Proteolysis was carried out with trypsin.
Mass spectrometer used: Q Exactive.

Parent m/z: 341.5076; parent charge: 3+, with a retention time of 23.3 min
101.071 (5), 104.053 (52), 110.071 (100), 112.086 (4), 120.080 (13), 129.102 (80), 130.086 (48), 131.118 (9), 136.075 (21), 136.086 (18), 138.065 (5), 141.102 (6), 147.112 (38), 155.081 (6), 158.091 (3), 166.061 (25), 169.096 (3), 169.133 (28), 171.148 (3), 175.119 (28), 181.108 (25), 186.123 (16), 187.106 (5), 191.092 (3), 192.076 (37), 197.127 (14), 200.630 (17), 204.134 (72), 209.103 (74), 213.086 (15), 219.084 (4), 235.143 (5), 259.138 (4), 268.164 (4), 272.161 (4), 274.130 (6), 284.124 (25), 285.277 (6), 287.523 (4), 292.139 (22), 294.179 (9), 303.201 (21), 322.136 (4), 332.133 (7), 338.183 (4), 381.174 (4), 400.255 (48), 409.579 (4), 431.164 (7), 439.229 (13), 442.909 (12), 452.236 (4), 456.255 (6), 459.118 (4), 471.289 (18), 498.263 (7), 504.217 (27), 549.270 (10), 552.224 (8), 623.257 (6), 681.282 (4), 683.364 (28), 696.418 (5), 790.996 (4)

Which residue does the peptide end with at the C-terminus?
K = lysine.

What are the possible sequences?
MAHPDAPVGK
Confidence in the match: 0.99

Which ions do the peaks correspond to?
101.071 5 n/a
104.053 52 imm. M
110.071 100 imm. H
112.086 4 n/a
120.080 13 n/a
129.102 80 y1-H2O
130.086 48 y1-NH3
131.118 9 n/a
136.075 21 n/a
136.086 18 n/a
138.065 5 n/a
141.102 6 AP-CO internal
147.112 38 y1
155.081 6 n/a
158.091 3 n/a
166.061 25 n/a
169.096 3 AP internal
169.133 28 PV-CO internal
171.148 3 n/a
175.119 28 n/a
181.108 25 AH-CO internal
186.123 16 y2-H2O
187.106 5 y2-NH3
191.092 3 n/a
192.076 37 n/a
197.127 14 PV internal
200.630 17 y4^2
204.134 72 y2
209.103 74 AH internal
213.086 15 PD internal
219.084 4 n/a
235.143 5 n/a
259.138 4 n/a
268.164 4 APV internal
272.161 4 n/a
274.130 6 n/a
284.124 25 PDA internal
285.277 6 n/a
287.523 4 n/a
292.139 22 n/a
294.179 9 n/a
303.201 21 y3
322.136 4 b3-H2O
332.133 7 n/a
338.183 4 n/a
381.174 4 PDAP internal
400.255 48 y4
409.579 4 n/a
431.164 7 n/a
439.229 13 n/a
442.909 12 n/a
452.236 4 n/a
456.255 6 n/a
459.118 4 n/a
471.289 18 y5
498.263 7 n/a
504.217 27 n/a
549.270 10 n/a
552.224 8 b5
623.257 6 b6
681.282 4 n/a
683.364 28 y7
696.418 5 n/a
790.996 4 n/a

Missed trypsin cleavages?
Count: 0.

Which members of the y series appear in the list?
y1, y2, y3, y4, y5 and y7.

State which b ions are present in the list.
b5 and b6.

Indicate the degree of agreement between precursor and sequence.
Compared with the calculated m/z (341.5078), the error amounts to -0.5 ppm.